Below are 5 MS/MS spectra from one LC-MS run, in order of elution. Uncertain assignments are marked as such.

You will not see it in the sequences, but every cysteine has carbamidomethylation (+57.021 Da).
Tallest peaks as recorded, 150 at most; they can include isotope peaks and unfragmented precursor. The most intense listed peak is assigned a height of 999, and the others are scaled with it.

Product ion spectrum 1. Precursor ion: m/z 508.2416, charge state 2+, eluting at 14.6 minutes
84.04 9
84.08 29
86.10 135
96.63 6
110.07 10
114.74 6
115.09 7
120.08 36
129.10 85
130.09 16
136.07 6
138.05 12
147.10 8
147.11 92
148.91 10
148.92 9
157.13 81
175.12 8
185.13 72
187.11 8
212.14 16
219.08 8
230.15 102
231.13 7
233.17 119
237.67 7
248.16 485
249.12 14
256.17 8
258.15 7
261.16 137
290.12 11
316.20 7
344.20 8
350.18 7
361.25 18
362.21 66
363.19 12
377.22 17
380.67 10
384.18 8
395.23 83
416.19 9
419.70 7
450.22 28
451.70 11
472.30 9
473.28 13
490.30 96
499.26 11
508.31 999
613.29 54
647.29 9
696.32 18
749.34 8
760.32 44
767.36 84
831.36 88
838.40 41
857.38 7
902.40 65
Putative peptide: LAAM[+15.9949]YSSEK, 99%
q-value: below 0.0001
Ions assigned:
- 147.11: y1+ +K
- 363.19: y3+ +SE
- 450.22: y4+ +S
- 613.29: y5+ +Y
- 760.32: y6+ +M[+15.9949]
- 380.67: y6++
- 831.36: y7+ +A
- 416.19: y7++
- 902.40: y8+ +A
- 451.70: y8++
- 185.13: b2+ +LA
- 256.17: b3+ +A
- 129.10: y1-H2O+
- 130.09: y1-NH3+
- 258.15: y2-H2O+
- 696.32: y6-CH4SO+
- 767.36: y7-CH4SO+
- 384.18: y7-CH4SO++
- 838.40: y8-CH4SO+
- 419.70: y8-CH4SO++
- 157.13: a2+
- 290.12: int AAM[+15.9949]
- 84.04: E-H2O immonium
- 84.08: K-NH3 immonium
- 86.10: L/I immonium
- 136.07: Y immonium

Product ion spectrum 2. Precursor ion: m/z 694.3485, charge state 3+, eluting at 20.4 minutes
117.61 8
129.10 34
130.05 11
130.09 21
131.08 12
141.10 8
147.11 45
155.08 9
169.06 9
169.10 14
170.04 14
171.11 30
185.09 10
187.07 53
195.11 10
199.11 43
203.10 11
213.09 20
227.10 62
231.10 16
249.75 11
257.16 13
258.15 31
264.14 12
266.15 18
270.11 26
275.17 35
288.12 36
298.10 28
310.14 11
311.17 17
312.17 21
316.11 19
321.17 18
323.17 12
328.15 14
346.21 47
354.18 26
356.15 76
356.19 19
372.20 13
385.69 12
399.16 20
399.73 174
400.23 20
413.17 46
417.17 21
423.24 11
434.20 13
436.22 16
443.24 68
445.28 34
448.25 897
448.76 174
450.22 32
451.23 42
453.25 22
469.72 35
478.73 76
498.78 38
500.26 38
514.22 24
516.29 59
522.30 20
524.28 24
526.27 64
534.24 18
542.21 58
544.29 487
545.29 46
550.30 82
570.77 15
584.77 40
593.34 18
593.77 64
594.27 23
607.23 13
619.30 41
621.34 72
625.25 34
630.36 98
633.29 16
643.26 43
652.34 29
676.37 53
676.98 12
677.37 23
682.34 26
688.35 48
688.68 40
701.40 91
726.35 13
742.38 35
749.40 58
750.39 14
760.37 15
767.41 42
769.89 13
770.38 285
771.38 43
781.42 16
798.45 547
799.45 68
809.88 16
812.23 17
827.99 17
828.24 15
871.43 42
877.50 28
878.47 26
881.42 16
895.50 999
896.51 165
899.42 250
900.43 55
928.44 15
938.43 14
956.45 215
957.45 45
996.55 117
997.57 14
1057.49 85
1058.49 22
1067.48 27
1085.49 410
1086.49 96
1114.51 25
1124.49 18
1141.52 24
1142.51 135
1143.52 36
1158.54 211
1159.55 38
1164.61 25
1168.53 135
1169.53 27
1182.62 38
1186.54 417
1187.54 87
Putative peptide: RGSAATPEEGETPPAGQVAQK, 99%
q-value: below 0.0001
Ions assigned:
- 147.11: y1+ +K
- 275.17: y2+ +Q
- 346.21: y3+ +A
- 445.28: y4+ +V
- 630.36: y6+ +GQ
- 701.40: y7+ +A
- 798.45: y8+ +P
- 399.73: y8++
- 895.50: y9+ +P
- 448.25: y9++
- 996.55: y10+ +T
- 498.78: y10++
- 1182.62: y12+ +GE
- 372.20: b4+
- 443.24: b5+ +A
- 544.29: b6+ +T
- 321.17: b7++ +P
- 770.38: b8+ +E
- 385.69: b8++
- 899.42: b9+ +E
- 450.22: b9++
- 956.45: b10+ +G
- 478.73: b10++
- 1085.49: b11+ +E
- 1186.54: b12+ +T
- 593.77: b12++
- 726.35: b15++ +PPA
- 129.10: y1-H2O+
- 130.09: y1-NH3+
- 257.16: y2-H2O+
- 258.15: y2-NH3+
- 781.42: y8-NH3+
- 878.47: y9-NH3+
- 1164.61: y12-H2O+
- 526.27: b6-H2O+
- 264.14: b6-NH3++
- 312.17: b7-H2O++
- 881.42: b9-H2O+
- 938.43: b10-H2O+
- 469.72: b10-H2O++
- 1067.48: b11-H2O+
- 534.24: b11-H2O++
- 1168.53: b12-H2O+
- 584.77: b12-H2O++
- 633.29: b13-H2O++
- 809.88: b17-H2O++
- 516.29: a6+
- 742.38: a8+
- 871.43: a9+
- 1057.49: a11+
- 1158.54: a12+
- 688.35: parent-H2O+++
- 141.10: int PA-CO
- 169.06: int EG-H2O
- 169.10: int PA
- 171.11: int VA
- 187.07: int EG
- 195.11: int PP
- 199.11: int TP
- 203.10: int ET-CO
- 213.09: int ET-H2O
- 227.10: int PE
- 231.10: int ET
- 266.15: int PPA
- 270.11: int GET-H2O
- 288.12: int GET
- 298.10: int EEG-H2O
- 310.14: int TPE-H2O
- 316.11: int EEG
- 323.17: int PPAG
- 328.15: int TPE
- 354.18: int PAGQ
- 356.15: int PEE
- 356.19: int AGQV
- 413.17: int PEEG
- 451.23: int PPAGQ
- 453.25: int PAGQV
- 524.28: int PAGQVA
- 542.21: int PEEGE
- 550.30: int PPAGQV
- 643.26: int PEEGET
- 400.23: y8++ iso1
- 448.76: y9++ iso1
- 545.29: b6+ iso1
- 594.27: b12++ iso1
- 688.68: parent-H2O+++ iso1
- 771.38: b8+ iso1
- 799.45: y8+ iso1
- 896.51: y9+ iso1
- 900.43: b9+ iso1
- 957.45: b10+ iso1
- 1058.49: a11+ iso1
- 1086.49: b11+ iso1
- 1159.55: a12+ iso1
- 1169.53: b12-H2O+ iso1
- 1187.54: b12+ iso1

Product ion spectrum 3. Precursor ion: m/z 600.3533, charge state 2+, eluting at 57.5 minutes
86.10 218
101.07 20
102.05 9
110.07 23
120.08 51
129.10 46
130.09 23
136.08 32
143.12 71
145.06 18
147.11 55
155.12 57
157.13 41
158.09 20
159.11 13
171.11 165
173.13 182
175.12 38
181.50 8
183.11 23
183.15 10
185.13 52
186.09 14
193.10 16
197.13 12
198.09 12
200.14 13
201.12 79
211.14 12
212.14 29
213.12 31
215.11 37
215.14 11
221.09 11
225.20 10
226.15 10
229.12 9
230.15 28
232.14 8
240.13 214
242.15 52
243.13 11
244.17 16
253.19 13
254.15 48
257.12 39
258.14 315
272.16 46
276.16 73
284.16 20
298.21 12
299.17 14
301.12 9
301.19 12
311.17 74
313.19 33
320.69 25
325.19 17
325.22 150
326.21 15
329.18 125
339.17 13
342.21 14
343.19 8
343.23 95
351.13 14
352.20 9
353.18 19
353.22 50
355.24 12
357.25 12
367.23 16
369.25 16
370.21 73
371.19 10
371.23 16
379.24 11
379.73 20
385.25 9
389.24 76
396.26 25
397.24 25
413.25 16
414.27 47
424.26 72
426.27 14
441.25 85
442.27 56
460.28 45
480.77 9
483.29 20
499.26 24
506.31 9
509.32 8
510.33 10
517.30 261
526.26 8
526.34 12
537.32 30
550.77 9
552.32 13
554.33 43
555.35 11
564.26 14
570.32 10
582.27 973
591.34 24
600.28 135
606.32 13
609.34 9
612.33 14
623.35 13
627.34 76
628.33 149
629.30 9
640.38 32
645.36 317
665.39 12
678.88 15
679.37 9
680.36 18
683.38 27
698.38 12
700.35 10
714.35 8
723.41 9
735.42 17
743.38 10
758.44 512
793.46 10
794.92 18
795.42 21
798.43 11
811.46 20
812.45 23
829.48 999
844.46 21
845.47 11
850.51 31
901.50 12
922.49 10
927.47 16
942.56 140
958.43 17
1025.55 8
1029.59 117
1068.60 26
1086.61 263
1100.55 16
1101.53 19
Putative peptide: VASLALLDAAQK, 50% / VSALALLDAAQK, 25% / something else, 25%
Ions assigned, taking the likeliest candidate:
- 147.11: y1+ +K
- 645.36: y6+
- 758.44: y7+ +L
- 379.73: y7++
- 829.48: y8+ +A
- 942.56: y9+ +L
- 1029.59: y10+ +S
- 171.11: b2+ +VA
- 258.14: b3+ +S
- 371.23: b4+ +L
- 442.27: b5+ +A
- 555.35: b6+ +L
- 129.10: y1-H2O+
- 130.09: y1-NH3+
- 329.18: y3-NH3+
- 627.34: y6-H2O+
- 628.33: y6-NH3+
- 811.46: y8-H2O+
- 812.45: y8-NH3+
- 240.13: b3-H2O+
- 353.22: b4-H2O+
- 424.26: b5-H2O+
- 143.12: a2+
- 230.15: a3+
- 343.23: a4+
- 414.27: a5+
- 591.34: parent-H2O++
- 157.13: int LA-CO
- 173.13: int SL-CO
- 183.11: int SL-H2O
- 185.13: int LA
- 201.12: int SL
- 229.12: int LD
- 254.15: int ASL-H2O
- 272.16: int ASL
- 298.21: int LAL
- 86.10: L/I immonium
- 101.07: Q immonium

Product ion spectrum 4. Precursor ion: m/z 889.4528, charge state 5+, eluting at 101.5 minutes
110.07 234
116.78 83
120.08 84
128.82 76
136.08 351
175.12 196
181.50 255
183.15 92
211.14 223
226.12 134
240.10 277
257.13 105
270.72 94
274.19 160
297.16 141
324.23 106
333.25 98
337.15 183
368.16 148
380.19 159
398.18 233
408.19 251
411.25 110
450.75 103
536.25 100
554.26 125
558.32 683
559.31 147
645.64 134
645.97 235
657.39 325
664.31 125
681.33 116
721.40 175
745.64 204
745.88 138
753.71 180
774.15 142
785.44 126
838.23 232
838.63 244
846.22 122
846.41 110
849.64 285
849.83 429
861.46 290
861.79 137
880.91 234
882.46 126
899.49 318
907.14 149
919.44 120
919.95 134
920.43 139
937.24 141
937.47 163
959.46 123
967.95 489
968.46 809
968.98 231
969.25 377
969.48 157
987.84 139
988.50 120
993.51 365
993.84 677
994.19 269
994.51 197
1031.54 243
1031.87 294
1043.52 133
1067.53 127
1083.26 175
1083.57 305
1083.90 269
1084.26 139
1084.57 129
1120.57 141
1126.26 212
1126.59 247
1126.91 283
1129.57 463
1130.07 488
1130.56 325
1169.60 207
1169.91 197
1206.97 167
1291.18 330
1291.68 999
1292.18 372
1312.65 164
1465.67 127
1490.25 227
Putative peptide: EAGPAQQQQEEGVLPYHPLLPLLPHDCISYYNQVFHVR, 90%
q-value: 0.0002
Ions assigned:
- 175.12: y1+ +R
- 274.19: y2+ +V
- 411.25: y3+ +H
- 558.32: y4+ +F
- 657.39: y5+ +V
- 785.44: y6+ +Q
- 899.49: y7+ +N
- 1312.65: y10+ +SYY
- 919.44: y14++
- 967.95: y15++ +P
- 645.64: y15+++
- 1129.57: y18++ +PLL
- 1291.18: y21++ +PLL
- 993.51: y24+++ +PYH
- 1126.26: y28+++
- 554.26: b6+
- 882.46: y7-NH3+
- 1120.57: y18-H2O++
- 240.10: b3-H2O+
- 337.15: b4-H2O+
- 408.19: b5-H2O+
- 536.25: b6-H2O+
- 664.31: b7-H2O+
- 920.43: b9-H2O+
- 226.12: int AGP
- 297.16: int PAQ
- 324.23: int PLL
- 398.18: int PYH
- 721.40: int PYHPLL
- 110.07: H immonium
- 120.08: F immonium
- 136.08: Y immonium
- 559.31: y4+ iso1
- 645.97: y15+++ iso1
- 919.95: y14++ iso1
- 968.46: y15++ iso1
- 993.84: y24+++ iso1
- 1126.59: y28+++ iso1
- 1126.91: y28+++ iso2
- 1130.07: y18++ iso1
- 1130.56: y18++ iso2

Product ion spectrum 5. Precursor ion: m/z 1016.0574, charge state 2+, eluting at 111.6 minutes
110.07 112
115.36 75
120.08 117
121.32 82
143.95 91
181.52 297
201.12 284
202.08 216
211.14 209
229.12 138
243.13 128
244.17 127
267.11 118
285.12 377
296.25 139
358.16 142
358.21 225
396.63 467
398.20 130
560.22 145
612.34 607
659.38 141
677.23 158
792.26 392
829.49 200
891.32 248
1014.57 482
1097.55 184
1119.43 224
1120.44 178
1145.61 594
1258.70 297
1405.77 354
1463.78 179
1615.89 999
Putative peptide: NSTLPIFIMGQGLGATIAAR, 90%
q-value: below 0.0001
Ions assigned:
- 659.38: y7+
- 829.49: y9+ +GL
- 1145.61: y12+ +MGQ
- 1258.70: y13+ +I
- 1405.77: y14+ +F
- 1615.89: y16+ +PI
- 202.08: b2+ +NS
- 285.12: b3-H2O+
- 398.20: b4-H2O+
- 211.14: int LP
- 358.21: int PIF
- 120.08: F immonium

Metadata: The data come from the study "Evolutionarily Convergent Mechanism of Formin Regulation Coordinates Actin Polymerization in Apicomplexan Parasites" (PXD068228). Organism of origin: Toxoplasma gondii ME49. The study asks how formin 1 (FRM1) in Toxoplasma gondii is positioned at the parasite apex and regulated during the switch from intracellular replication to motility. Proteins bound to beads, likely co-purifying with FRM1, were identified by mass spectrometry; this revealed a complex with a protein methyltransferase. Experimental condition: strain: ME49; extract: in-gel tryptic digest. Digestion: trypsin. Instrument for these spectra: Orbitrap Eclipse.